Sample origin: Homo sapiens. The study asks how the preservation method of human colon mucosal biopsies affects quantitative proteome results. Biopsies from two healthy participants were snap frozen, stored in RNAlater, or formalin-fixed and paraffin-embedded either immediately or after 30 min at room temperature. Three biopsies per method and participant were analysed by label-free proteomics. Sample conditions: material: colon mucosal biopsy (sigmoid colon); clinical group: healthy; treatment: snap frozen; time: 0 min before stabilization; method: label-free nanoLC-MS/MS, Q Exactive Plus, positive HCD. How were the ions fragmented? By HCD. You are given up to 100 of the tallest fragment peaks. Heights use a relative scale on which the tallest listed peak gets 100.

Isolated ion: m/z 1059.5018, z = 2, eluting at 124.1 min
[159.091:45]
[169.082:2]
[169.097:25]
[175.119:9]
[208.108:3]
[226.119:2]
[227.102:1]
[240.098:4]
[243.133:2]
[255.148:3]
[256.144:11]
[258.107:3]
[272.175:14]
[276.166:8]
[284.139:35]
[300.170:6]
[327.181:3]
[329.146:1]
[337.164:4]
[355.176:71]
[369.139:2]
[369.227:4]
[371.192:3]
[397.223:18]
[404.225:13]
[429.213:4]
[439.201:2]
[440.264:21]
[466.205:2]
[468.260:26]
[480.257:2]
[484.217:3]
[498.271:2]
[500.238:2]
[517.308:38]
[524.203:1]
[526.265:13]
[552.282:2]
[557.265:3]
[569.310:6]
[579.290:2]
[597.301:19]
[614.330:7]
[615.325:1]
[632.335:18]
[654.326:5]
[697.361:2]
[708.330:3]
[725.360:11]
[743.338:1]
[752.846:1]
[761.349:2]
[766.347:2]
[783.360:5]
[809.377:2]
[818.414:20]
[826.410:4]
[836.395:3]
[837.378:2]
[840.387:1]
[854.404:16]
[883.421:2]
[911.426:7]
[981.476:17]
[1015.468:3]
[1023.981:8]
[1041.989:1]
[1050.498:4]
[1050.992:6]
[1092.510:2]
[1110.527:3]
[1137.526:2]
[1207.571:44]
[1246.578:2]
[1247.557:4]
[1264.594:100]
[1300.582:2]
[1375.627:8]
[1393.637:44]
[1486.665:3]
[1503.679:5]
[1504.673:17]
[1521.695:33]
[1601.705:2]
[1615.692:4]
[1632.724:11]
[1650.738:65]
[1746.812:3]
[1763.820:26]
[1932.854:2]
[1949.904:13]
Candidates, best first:
- APWIEQEGPEYWDLQTR, 99%
Modified residues: none; Monoisotopic mass: 2116.9854 Da; Intensity explained: 94%; Backbone bonds with an ion: 16 of 16; Measured neutral mass: 2116.989 Da
Matched peaks: {"imm W": 159.091, "b2": 169.097, "y1": 175.119, "int. PE": 227.102, "int. EQ-H2O": 240.098, "int. IE": 243.133, "int. PW-CO": 256.144, "int. EQ": 258.107, "int. WI-CO": 272.175, "y2": 276.166, "int. PW": 284.139, "int. WI": 300.170, "a3": 327.181, "b3-H2O": 337.164, "b3": 355.176, "int. IEQ": 371.192, "int. PWI": 397.223, "y3": 404.225, "int. WIE": 429.213, "a4": 440.264, "b4": 468.260, "int. IEQE": 500.238, "y4": 517.308, "int. PWIE": 526.265, "a5": 569.310, "b5-H2O": 579.290, "b5": 597.301, "y5-H2O": 614.330, "y5": 632.335, "int. PWIEQ": 654.326, "a6": 697.361, "b6-NH3": 708.330, "b6": 725.360, "y12++": 761.349, "y6": 818.414, "a7": 826.410, "b7-H2O": 836.395, "b7-NH3": 837.378, "b7": 854.404, "b8": 911.426, "y7": 981.476, "y16-NH3++": 1015.468, "y16++": 1023.981, "precursor-H2O++": 1050.498, "precursor-NH3++": 1050.992, "y8-H2O": 1092.510, "y8": 1110.527, "b10": 1137.526, "y9": 1207.571, "y10-H2O": 1246.578, "y10-NH3": 1247.557, "y10": 1264.594, "b11": 1300.582, "y11-H2O": 1375.627, "y11": 1393.637, "b12": 1486.665, "y12-H2O": 1503.679, "y12-NH3": 1504.673, "y12": 1521.695, "y13-H2O": 1632.724, "y13": 1650.738, "y14": 1763.820, "y15": 1949.904}